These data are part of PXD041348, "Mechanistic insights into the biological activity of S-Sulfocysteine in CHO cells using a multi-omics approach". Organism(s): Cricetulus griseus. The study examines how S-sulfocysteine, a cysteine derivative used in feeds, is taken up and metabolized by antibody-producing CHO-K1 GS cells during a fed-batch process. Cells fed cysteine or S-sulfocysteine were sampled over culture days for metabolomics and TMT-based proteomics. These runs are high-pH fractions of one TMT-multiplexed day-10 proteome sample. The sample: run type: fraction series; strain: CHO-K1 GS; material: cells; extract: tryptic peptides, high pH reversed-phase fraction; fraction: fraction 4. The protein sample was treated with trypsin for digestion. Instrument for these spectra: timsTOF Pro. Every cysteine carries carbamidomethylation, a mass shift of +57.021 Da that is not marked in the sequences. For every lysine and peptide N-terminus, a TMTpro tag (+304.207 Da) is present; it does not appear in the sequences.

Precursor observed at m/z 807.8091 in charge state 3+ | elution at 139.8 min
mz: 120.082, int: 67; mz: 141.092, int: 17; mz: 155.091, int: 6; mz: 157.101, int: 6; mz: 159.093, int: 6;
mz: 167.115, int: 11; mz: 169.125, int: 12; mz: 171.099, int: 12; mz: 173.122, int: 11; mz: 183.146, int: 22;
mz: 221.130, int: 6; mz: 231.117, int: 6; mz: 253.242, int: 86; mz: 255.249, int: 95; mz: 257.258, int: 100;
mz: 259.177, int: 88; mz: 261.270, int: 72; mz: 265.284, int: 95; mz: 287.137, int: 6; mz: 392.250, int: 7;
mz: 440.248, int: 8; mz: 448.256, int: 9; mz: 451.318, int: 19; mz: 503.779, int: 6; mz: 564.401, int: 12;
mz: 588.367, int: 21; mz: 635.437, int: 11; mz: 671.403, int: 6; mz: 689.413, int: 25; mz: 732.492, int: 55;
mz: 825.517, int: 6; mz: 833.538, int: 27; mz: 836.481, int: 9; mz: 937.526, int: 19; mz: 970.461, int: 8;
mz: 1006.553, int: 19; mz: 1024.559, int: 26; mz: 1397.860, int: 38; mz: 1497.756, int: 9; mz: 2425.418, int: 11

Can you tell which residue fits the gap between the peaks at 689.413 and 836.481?
Here the gap is 147.068, a match for phenylalanine (F) with its residue mass of 147.068.

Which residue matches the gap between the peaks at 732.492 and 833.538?
Between the peaks lies a gap of 101.046, matching threonine (T), for which the residue mass is 101.048.

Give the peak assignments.
- 120.082: immonium F
- 451.318: y1
- 564.401: y2
- 588.367: b3
- 635.437: y3
- 671.403: b4-18
- 689.413: b4
- 732.492: y4
- 833.538: y5
- 836.481: b5
- 937.526: b6
- 1006.553: b7-18
- 1024.559: b7
- 1397.860: y11

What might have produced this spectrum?
SPVTFTSPPIGTVTPALK (prob. 0.99)

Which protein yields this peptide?
Polymerase delta-interacting protein 3 (Poldip3, A0A8C2LGW2), residues 127 to 144 (shared; other genes: 2).

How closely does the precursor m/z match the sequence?
theoretical_mz=807.8131; error=-5.0 ppm.

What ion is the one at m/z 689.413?
m/z 689.413 is identified as b4, representing the first 4 residues (SPVT), charge 1+.